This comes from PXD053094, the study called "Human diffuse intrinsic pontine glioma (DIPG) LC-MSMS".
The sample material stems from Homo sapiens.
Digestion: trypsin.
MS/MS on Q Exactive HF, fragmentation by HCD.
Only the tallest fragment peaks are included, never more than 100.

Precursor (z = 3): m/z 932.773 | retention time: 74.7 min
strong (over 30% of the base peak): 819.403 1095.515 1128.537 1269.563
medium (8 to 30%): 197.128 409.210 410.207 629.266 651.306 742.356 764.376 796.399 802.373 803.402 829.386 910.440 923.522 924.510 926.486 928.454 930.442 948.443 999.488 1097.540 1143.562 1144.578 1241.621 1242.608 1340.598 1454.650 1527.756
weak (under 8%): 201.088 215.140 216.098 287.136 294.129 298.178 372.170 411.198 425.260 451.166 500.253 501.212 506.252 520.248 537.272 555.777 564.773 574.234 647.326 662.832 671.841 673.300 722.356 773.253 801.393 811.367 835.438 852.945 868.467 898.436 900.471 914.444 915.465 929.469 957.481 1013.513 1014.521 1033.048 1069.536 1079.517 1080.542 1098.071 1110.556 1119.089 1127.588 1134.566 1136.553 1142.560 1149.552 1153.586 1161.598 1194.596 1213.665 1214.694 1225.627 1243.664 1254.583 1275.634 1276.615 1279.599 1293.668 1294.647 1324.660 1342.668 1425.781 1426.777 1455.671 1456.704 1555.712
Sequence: AYHEQLTVAEITNAC[+57.0215]FEPANQM[+31.9898]VK, high, 85%
PTMs: carbamidomethylation on C15 and dioxidation on M22 | Cleavages seen: 13 of 23 | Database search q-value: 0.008 | From protein: Tubulin alpha-1C chain (TUBA1C, Q9BQE3) | Protein positions: 281-304 | Measured neutral mass: 2795.297 Da
Ions assigned:
  287.136 internal-TNA
  372.170 b3
  409.210 y3
  410.207 y7²⁺
  411.198 internal-PANQ
  501.212 b4
  520.248 y4-NH3
  537.272 y4
  574.234 internal-PANQM[+31.9898]
  629.266 b5
  651.306 y5
  673.300 internal-PANQM[+31.9898]V
  722.356 y6
  742.356 b6
  802.373 y7-NH3
  819.403 y7
  930.442 y8-H2O
  948.443 y8
  1013.513 b9
  1014.521 b9+i
  1095.515 y9
  1142.560 b10